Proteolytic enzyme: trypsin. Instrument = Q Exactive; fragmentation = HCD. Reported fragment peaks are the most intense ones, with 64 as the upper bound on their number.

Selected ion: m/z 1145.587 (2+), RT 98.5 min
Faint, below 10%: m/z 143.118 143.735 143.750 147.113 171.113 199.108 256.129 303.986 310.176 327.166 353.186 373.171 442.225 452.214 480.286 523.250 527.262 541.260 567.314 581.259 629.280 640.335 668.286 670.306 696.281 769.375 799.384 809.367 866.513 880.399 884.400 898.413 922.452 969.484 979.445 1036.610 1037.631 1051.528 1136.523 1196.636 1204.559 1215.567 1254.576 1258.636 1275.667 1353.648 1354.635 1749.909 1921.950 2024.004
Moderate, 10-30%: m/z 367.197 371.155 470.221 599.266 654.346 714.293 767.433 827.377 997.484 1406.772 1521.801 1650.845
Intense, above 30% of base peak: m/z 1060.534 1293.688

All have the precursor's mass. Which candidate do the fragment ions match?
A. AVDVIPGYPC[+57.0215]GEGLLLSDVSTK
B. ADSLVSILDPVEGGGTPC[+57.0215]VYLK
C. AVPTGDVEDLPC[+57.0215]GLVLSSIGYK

C: AVPTGDVEDLPC[+57.0215]GLVLSSIGYK. Matched ions (b and y): 3 for A, 2 for B and 23 for C.

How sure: 99%
What each peak is:
ion	m/z
a2	143.12
y1	147.11
b2	171.11
int. PT	199.11
int. PTG	256.13
y2	310.18
y3	367.20
int. PTGD	371.16
int. TGDV	373.17
y4	480.29
b6-H2O	523.25
int. PC[+57.0215]GLV	527.26
b6	541.26
y5	567.31
int. PTGDVE	599.27
b7	640.34
y6	654.35
y7	767.43
b8	769.38
b9	884.40
a10	969.48
b10	997.48
y10	1036.61
y20-H2O(2+)	1051.53
y20(2+)	1060.53
y11	1196.64
b12	1254.58
y12-H2O	1275.67
y12	1293.69
y13	1406.77
y14	1521.80
y15	1650.85
y16	1749.91
y18	1921.95